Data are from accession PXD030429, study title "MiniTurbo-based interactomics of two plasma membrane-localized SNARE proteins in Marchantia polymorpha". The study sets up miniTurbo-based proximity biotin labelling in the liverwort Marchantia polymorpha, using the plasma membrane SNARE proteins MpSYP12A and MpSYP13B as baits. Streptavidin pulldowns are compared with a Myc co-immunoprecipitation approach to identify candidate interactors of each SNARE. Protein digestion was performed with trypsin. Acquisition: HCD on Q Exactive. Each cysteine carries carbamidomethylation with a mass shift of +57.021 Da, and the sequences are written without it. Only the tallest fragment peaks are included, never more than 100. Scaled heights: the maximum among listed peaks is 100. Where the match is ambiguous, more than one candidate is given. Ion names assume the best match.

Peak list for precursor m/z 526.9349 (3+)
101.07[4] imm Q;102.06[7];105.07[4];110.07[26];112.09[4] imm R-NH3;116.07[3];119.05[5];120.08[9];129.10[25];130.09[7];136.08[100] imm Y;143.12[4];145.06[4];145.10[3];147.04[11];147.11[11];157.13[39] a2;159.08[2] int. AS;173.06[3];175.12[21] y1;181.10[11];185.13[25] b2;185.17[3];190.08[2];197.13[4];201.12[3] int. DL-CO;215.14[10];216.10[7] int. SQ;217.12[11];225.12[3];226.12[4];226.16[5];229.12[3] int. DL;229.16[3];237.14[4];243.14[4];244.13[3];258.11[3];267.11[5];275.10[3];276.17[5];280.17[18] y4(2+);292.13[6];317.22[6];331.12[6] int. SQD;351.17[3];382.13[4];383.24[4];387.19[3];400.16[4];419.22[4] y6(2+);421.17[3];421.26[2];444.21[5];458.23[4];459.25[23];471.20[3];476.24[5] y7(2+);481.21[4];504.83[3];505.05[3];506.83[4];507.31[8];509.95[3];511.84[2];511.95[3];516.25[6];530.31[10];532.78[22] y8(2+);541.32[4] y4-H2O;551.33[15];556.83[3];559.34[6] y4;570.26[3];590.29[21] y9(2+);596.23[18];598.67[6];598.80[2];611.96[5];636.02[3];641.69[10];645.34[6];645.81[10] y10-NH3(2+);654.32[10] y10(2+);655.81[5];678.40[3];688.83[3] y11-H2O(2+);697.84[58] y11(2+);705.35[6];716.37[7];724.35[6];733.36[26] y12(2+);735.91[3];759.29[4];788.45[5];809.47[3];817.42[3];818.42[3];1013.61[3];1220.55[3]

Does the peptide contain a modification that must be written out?
Modifications to report: none.

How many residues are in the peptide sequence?
Residues: 13.

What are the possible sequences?
LASQDLNYDIRDR (prob. 99%)
Probable co-eluting peptide: HEDVDYTADFHVK/3 at m/z 525.91, with 147.11 (y1), 267.11 (b2), 382.13 (b3), 383.24 (y3), 481.21 (b4), 530.31 (y4), 596.23 (b5), 645.34 (y5), 716.37 (y6), 759.29 (b6), 817.42 (y7)